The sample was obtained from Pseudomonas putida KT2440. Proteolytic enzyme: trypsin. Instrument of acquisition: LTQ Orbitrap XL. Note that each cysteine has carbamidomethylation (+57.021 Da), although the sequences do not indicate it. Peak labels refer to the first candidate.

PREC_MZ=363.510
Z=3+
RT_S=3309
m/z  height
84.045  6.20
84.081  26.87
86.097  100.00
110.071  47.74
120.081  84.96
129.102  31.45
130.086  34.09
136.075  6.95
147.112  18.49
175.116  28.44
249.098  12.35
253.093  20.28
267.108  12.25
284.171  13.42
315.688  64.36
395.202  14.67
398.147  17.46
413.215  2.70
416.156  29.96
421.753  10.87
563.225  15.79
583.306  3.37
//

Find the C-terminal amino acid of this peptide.
It is lysine (K).

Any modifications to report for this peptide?
Negative.

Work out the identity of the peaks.
84.045 Imm-E-18
84.081 Imm-K-17
86.097 Imm-L/I
110.071 Imm-H
120.081 Imm-F
129.102 y1-18
130.086 y1-17
136.075 Imm-Y
147.112 y1
249.098 internal-EH-18
253.093 b2
267.108 internal-EH
284.171 y2
395.202 y3-18
398.147 b3-18
413.215 y3
416.156 b3
563.225 b4

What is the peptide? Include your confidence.
1) HDYFIEHK [0.99]

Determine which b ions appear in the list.
b2, b3 and b4.

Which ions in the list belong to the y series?
y1, y2 and y3.